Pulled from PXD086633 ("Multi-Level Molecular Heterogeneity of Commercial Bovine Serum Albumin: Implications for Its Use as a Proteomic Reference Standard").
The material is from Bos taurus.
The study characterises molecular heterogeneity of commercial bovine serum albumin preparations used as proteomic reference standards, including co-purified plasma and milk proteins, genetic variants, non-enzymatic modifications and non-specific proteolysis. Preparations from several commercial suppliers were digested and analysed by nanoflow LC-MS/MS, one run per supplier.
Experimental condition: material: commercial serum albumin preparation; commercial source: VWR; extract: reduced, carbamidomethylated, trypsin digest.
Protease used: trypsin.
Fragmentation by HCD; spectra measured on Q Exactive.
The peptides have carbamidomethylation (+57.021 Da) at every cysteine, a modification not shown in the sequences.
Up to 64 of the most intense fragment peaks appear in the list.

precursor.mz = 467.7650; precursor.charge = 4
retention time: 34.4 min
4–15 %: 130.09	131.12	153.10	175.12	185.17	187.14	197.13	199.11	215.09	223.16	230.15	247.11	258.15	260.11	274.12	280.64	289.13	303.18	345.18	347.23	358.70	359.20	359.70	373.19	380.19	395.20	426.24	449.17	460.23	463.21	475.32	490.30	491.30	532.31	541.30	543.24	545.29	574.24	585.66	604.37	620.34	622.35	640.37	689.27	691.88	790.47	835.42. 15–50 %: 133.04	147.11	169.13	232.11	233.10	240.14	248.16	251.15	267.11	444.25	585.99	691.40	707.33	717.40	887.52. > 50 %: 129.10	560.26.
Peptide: LCVLHEKTPVSEKVTK
Reliability: high
Runners-up: none found
Mass error: +3.8 ppm | Intensity explained: 41% | Cleavages seen: 12 of 15 | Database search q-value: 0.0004 | Taxon: Bos taurus | Precursor neutral mass: 1867.031 Da | Residues the ladder does not order: H5-T8
Ions assigned: y(1)-H2O at 129.10; y(1)-NH3 at 130.09; immonium C(cam) at 133.04; y(1) at 147.11; y(2)-H2O at 230.15; y(2) at 248.16; b(2) at 274.12; SEK internal at 345.18; y(3) at 347.23; b(3) at 373.19; LHE internal at 380.19; HEK internal at 395.20; y(4) at 475.32; y(14)^3 at 532.31; PVSEK internal at 541.30; y(15)^3 at 585.66; y(15)^3 M+1 at 585.99; y(5) at 604.37; PVSEKV internal at 640.37; y(6) at 691.40; y(12)^2 at 691.88; y(7) at 790.47; y(8) at 887.52